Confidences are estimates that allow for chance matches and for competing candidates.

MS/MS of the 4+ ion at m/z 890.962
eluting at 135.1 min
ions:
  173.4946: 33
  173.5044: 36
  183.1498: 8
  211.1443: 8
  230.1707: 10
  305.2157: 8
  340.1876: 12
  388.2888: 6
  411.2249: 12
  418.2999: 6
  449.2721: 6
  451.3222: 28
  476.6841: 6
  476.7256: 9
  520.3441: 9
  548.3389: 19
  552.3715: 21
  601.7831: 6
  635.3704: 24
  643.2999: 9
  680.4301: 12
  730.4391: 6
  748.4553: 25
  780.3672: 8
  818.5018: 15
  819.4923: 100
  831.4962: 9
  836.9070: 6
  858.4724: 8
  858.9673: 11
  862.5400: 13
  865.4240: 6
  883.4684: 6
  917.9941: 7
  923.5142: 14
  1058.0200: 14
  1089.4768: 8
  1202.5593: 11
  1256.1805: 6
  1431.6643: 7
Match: HTHVQDGEAGGITQQIGATNVPLEAINEQTK(tmtpro) - fairly confident
Modifications: a TMTpro tag on K31; Molecular formula: C145[13C]7H247N43[15N]2O53; Explained intensity: 32%; Bonds covered: 11 of 30
Ions assigned: y1 (451.32); y2 (552.37); y3 (680.43); y5 (923.51); b11 (1089.48); b12 (1202.56); b12^2 (601.78); b14 (1431.66); b15^2 (780.37); b16^2 (836.91); b17^2 (865.42); b21^2 (1058.02); b13-H2O^2 (643.30); internal-PLE (340.19); internal-PLEA (411.22); tag ion (305.22)

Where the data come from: This one is from Mus musculus. Cells lysed in 2% SDS/TCEP buffer with protease and phosphatase inhibitors, boiled, clarified; protein digested and analysed by LC-MS/MS on an Orbitrap Fusion, likely isobaric-labelled multiplexes with peptide fractions. Protein digestion was performed with trypsin. The fragmentation method was HCD, and the measurements were made on Orbitrap Fusion.